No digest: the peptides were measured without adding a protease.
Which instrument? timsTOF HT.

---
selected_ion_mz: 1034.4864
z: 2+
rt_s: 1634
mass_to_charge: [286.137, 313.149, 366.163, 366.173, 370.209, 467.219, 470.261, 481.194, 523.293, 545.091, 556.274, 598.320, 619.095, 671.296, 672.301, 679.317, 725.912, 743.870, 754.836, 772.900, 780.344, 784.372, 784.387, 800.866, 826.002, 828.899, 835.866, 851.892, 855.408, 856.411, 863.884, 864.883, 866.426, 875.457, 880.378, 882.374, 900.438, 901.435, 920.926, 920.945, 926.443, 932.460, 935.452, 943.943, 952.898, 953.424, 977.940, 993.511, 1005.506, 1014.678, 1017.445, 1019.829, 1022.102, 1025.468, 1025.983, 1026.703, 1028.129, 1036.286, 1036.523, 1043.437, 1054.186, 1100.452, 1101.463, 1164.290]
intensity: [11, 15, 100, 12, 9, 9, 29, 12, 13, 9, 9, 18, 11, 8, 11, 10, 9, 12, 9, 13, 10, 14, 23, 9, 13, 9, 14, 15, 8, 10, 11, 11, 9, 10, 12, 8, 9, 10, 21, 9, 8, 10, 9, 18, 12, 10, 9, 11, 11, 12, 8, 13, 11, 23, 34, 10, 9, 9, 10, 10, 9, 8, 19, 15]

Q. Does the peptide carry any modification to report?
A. No, none to report.

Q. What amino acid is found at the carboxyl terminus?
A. Y = tyrosine.

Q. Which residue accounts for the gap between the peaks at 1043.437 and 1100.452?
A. The gap equals 57.015 and corresponds to glycine (G), which has a residue mass of 57.021.

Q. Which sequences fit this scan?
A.
1. LDIGAQGEALGYRQDDPSY, probability 99%

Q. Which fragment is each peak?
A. 366.16 [y3]; 481.19 [y4]; 880.38 [y7]; 1043.44 [y8]; 1100.45 [y9]; 863.88 [y16^2]; 977.94 [y18^2]; 470.26 [b5]; 598.32 [b6]; 784.39 [b8]; 855.41 [b9]; 851.89 [b16^2]; 900.44 [b17^2]; 943.94 [b18^2]; 935.45 [b18-NH3^2]; 1025.47 [precursor-H2O^2]; 1025.98 [precursor-NH3^2]; 286.14 [int DIG]; 370.21 [int IGAQ]

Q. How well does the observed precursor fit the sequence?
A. The calculated value is m/z 1034.4845, and the resulting error is +1.8 ppm.

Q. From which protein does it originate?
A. Catenin beta-1 (Ctnnb1, Q02248), residues 698 to 716.

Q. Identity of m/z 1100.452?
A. Peak m/z 1100.452 -> y9: the last 9 residues (GYRQDDPSY), charge 1+.

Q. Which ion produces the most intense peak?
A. At m/z 366.163: y3, corresponding to the last 3 residues (PSY), charge 1+.